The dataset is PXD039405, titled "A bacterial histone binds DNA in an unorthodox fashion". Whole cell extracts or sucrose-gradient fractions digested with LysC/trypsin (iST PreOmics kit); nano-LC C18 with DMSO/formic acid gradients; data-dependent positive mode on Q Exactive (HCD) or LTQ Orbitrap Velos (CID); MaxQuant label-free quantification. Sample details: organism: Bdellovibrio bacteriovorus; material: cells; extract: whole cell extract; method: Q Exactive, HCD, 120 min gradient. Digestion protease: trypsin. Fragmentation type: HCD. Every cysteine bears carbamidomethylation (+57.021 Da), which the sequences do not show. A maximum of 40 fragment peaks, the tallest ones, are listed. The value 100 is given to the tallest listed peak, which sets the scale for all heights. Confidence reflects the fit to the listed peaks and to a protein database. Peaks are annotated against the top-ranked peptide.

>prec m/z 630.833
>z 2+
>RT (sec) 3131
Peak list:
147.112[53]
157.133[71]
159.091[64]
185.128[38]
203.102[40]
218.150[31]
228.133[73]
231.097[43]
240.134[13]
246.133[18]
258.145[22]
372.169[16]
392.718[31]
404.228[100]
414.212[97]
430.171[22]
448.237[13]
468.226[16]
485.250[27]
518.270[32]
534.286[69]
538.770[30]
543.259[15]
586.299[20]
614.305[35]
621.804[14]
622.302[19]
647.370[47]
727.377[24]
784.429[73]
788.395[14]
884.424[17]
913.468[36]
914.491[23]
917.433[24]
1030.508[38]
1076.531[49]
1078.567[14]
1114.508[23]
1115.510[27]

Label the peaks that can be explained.
y1 147.112, y5 534.286, y6 647.370, y7 784.429, y7(2+) 392.718, y8 913.468, y9 1076.531, y9(2+) 538.770, b2 185.128, b6 727.377, y2-NH3 258.145, y8-H2O(2+) 448.237, a2 157.133, internal TT 203.102, internal YEH 430.171

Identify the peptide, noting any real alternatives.
ALYEHLGTTQK (confidence 99%)